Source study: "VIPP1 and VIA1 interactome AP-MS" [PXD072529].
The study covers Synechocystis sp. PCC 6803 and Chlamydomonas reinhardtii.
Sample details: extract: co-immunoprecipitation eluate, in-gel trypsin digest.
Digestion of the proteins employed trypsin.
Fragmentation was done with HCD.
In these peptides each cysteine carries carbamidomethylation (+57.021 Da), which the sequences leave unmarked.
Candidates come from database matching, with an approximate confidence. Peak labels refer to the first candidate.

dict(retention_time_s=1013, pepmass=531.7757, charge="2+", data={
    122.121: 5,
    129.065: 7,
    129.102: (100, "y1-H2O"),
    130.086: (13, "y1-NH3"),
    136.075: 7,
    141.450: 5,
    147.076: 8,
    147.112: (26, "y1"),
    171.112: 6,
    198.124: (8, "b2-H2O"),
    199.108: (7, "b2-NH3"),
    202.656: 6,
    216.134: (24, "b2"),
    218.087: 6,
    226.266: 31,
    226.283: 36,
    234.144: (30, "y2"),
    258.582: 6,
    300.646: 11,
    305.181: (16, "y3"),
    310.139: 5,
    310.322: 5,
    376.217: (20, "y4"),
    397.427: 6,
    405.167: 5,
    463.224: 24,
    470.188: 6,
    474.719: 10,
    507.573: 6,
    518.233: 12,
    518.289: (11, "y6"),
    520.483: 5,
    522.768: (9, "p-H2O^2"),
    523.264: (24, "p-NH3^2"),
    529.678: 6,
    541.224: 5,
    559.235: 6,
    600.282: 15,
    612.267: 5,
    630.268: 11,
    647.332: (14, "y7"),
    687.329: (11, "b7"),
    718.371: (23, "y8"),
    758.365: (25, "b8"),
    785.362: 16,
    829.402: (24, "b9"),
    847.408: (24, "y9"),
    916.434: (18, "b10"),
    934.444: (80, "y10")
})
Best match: KSEAEAAAASK
Match confidence: almost certain, 99%
Mods: none
Formula: C43H75N13O18
Share of listed intensity explained: 64%
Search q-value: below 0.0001
Residues whose order the peaks leave open: none